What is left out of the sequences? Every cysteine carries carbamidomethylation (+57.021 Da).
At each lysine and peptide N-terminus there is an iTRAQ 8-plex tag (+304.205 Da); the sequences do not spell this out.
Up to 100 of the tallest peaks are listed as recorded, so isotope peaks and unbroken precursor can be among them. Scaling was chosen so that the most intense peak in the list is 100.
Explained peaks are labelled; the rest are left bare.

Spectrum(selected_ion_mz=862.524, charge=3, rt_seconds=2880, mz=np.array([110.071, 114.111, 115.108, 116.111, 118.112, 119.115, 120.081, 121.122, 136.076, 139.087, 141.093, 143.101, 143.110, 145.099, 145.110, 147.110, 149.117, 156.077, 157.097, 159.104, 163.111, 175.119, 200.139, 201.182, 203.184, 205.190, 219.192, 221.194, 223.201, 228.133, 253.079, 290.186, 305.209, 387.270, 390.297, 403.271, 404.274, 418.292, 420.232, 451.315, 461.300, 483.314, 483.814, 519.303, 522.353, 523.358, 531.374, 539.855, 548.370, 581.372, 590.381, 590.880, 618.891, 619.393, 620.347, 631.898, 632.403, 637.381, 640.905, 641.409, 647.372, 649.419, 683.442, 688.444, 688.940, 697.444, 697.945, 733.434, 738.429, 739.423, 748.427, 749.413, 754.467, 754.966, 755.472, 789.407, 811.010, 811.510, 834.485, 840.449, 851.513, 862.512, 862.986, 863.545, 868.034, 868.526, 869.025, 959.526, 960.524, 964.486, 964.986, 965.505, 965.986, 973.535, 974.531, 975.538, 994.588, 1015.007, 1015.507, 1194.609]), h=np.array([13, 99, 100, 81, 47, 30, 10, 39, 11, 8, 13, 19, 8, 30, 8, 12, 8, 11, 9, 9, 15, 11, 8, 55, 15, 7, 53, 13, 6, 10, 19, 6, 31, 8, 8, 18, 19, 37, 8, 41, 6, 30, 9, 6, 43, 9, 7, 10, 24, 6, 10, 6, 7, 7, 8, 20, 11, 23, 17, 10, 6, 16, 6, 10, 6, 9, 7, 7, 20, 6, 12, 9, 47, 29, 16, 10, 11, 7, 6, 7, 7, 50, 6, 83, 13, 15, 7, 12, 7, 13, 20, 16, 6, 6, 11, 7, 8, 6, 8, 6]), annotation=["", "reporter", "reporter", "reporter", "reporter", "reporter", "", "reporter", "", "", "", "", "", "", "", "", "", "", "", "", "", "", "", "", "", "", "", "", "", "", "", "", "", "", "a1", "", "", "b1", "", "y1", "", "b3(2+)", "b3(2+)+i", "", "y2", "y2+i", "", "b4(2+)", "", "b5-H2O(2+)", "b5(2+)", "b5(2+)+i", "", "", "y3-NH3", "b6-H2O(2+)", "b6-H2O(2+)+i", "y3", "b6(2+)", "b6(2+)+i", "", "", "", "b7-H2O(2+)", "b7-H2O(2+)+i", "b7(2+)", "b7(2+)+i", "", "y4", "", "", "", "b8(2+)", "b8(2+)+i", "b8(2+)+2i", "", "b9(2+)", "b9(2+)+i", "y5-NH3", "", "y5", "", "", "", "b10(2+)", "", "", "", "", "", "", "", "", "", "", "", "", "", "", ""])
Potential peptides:
1. IKDLTTININLTN[+0.9840]AK - 0.99
Modifications: deamidation on N13
Chemical formula: C94[13C]21H201N28[15N]3O34
Theoretical neutral mass: 2584.5568 Da
Intensity explained: 50%
Protein's organism: Penaeus vannamei
Observed mass: 2584.550 Da
Order not fixed by the main ion series: K2-D3

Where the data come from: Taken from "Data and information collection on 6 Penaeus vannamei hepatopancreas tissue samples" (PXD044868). The origin of the sample is Penaeus vannamei. The sample: material: hepatopancreas; treatment: white spot syndrome virus infection; time: 12 h post infection. The protease used was trypsin. Mass spectrometer used: Q Exactive HF.